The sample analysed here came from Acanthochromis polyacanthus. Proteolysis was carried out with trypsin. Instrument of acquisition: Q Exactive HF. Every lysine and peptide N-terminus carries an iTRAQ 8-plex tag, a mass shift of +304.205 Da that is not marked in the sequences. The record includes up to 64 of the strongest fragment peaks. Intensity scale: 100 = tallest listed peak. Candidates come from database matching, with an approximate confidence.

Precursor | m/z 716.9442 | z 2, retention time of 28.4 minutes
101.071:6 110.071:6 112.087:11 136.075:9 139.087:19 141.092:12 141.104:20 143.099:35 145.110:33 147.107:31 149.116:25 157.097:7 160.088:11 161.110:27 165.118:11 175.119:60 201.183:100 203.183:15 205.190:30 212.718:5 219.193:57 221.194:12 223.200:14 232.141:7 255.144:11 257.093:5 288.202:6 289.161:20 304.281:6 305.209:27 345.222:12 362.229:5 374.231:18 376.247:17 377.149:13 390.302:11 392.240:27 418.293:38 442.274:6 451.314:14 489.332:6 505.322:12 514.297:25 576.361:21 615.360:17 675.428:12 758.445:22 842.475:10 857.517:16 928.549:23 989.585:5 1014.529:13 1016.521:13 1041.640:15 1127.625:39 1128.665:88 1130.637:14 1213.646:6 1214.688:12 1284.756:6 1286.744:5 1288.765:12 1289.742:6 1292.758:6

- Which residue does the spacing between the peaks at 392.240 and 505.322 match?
  Subtraction gives 113.082, which matches the residue mass of leucine or isoleucine (L/I) (113.084).

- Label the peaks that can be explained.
  - y1 +R, 175.119
- y2 +G, 232.141
- y3 +I, 345.222
- y8, 758.445
- y9 +V, 857.517
- y10 +A, 928.549
- y11 +L, 1041.640
- b1 +S, 392.240
- b2 +L, 505.322
- b3 +A, 576.361
- b4 +V, 675.428
- b8, 989.585
- imm(R-NH3), 112.087
- tag ion, 305.209

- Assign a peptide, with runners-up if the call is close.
  #1 SLAVSGLGVIGR [99%]

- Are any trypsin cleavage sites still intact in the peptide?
  None were missed.

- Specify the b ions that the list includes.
  b1, b2, b3, b4 and b8.